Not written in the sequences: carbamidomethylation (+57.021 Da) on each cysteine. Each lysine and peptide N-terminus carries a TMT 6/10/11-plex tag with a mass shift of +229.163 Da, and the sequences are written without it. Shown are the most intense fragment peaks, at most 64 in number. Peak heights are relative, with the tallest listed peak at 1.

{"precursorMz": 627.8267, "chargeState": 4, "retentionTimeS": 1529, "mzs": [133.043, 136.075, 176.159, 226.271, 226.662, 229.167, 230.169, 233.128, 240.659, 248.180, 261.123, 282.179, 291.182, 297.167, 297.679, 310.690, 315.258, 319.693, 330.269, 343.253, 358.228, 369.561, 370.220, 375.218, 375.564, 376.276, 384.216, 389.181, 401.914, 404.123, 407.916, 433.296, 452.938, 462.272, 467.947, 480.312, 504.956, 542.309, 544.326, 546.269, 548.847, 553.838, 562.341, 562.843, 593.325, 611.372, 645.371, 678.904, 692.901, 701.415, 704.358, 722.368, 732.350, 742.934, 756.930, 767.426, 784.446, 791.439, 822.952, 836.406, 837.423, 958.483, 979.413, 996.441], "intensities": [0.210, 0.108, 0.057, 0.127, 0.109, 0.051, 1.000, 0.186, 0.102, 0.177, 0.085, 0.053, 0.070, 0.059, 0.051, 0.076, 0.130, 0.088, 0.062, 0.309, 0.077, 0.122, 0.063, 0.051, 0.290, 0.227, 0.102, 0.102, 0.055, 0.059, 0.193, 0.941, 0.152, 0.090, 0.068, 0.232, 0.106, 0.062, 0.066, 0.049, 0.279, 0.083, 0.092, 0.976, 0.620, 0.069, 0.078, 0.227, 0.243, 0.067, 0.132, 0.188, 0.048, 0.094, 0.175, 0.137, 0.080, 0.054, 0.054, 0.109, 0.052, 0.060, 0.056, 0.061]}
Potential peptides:
1) IHTGEKPYQCNECGK | 50%
2) LHTGEKPYQCNECGK | 50%
Peak assignments for the leading candidate: {"133.043": "immonium C(cam)", "136.075": "immonium Y", "230.169": "tag ion", "233.128": "int. PY-CO", "240.659": "b2 2+", "261.123": "int. PY", "282.179": "b3-H2O 2+", "291.182": "b3 2+", "297.167": "y3 2+", "310.690": "b4-H2O 2+", "315.258": "a1", "319.693": "b4 2+", "343.253": "b1", "375.564": "b6 3+", "376.276": "y1", "384.216": "b5 2+", "389.181": "int. PYQ", "404.123": "int. CNE", "407.916": "b7 3+", "433.296": "y2", "462.272": "b8 3+", "480.312": "b2", "504.956": "b9 3+", "544.326": "int. GEK", "553.838": "b6-H2O 2+", "562.843": "b6 2+", "593.325": "y3", "611.372": "b7 2+", "645.371": "int. TGEK", "692.901": "b8 2+", "704.358": "y4-H2O", "722.368": "y4", "756.930": "b9 2+", "767.426": "b5", "836.406": "y5", "958.483": "b12 2+", "979.413": "y6-NH3", "996.441": "y6"}

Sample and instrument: Material from Homo sapiens was analysed. Sample conditions: strain: SaOS-2; material: osteosarcoma cells; tmt mix: MST4 overexpression and empty vector control, three replicates each. The peptides result from digestion with trypsin. Instrument: Orbitrap Fusion, HCD.